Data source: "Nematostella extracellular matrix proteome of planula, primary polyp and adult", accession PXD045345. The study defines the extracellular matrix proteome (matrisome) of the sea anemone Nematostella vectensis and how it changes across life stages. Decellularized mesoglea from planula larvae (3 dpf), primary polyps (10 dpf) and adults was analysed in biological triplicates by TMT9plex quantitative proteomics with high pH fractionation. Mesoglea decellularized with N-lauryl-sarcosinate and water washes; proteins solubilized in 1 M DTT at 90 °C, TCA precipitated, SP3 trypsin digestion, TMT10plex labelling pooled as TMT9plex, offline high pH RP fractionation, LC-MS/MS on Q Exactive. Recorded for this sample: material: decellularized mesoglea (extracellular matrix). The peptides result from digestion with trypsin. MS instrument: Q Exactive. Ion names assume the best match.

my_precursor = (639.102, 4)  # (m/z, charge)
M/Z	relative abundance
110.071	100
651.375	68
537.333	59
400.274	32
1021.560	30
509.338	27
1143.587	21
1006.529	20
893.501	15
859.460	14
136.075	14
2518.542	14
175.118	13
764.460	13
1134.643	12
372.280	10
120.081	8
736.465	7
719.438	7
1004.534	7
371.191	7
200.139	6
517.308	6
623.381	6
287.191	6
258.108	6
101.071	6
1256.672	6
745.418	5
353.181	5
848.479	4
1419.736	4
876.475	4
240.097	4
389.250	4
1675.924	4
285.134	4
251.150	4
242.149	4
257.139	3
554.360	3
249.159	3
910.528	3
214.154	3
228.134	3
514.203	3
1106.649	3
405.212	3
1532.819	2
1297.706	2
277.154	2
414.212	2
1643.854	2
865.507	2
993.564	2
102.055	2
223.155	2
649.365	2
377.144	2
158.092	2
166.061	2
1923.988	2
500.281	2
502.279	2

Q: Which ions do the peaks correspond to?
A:
- 101.071: imm Q
- 102.055: imm E
- 110.071: imm H
- 120.081: imm F
- 136.075: imm Y
- 158.092: y1-NH3
- 175.118: y1
- 200.139: int(NL-CO)
- 214.154: int(QL-CO)
- 223.155: int(LH-CO)
- 228.134: int(NL)
- 240.097: int(EQ-H2O)
- 242.149: int(QL)
- 249.159: int(LY-CO)
- 251.150: int(LH)
- 257.139: int(HF-CO)
- 258.108: int(EQ)
- 277.154: int(LY)
- 285.134: int(HF)
- 287.191: b1
- 353.181: int(LEQ-H2O)
- 371.191: int(LEQ)
- 372.280: a2
- 377.144: int(FND)
- 389.250: y3
- 400.274: b2
- 405.212: int(QLY)
- 414.212: int(YLH)
- 500.281: y4-NH3
- 502.279: b7-H2O²⁺
- 509.338: a3
- 514.203: int(HFND)
- 517.308: y4
- 537.333: b3
- 623.381: a4
- 651.375: b4
- 736.465: a5
- 745.418: y6
- 764.460: b5
- 859.460: y7
- 865.507: a6
- 876.475: b6-NH3
- 893.501: b6
- 993.564: a7
- 1004.534: b7-NH3
- 1006.529: y8
- 1021.560: b7
- 1106.649: a8
- 1134.643: b8
- 1143.587: y9
- 1256.672: y10
- 1297.706: b9
- 1419.736: y11
- 1532.819: y12
- 1643.854: y13-NH3
- 1923.988: b14

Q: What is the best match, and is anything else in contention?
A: [TMT6plex]-GLHNLEQLYLHFNDIQTIR
P(correct): 99%

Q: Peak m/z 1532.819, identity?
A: m/z 1532.819 represents y12, namely the last 12 residues (LYLHFNDIQTIR), charge 1+.

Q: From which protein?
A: Cell adhesion molecule-related/down-regulated by oncogenes (V9GVF2), residues 152 to 170.